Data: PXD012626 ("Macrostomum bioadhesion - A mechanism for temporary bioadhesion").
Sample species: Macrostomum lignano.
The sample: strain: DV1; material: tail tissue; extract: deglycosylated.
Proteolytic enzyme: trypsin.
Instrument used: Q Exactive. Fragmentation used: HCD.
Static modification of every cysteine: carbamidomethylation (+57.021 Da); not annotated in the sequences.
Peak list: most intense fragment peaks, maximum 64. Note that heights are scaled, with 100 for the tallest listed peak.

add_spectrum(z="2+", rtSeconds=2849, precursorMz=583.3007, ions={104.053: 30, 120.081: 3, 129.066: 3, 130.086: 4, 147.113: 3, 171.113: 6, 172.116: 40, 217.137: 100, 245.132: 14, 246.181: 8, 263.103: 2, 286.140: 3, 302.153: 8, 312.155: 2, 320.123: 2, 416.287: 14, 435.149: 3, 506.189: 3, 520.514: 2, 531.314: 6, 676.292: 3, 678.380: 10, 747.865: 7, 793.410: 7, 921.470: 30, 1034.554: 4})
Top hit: MLGADFDGLVK
ID confidence: almost certain
Alternative assignments: none in contention
Calculated mass: 1164.5849 Da
Cleavages seen: 9 of 10
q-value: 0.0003
Neutral mass: 1164.587 Da
Marked peaks: immonium M = 104.05, immonium F = 120.08, internal GA = 129.07, y1-NH3 = 130.09, y1 = 147.11, internal LG = 171.11, a2 = 217.14, b2 = 245.13, y2 = 246.18, internal DF = 263.10, internal DGL = 286.14, b3 = 302.15, internal FDG = 320.12, y4 = 416.29, internal DFDG = 435.15, y5 = 531.31, y6 = 678.38, y7 = 793.41, y9 = 921.47, y10 = 1034.55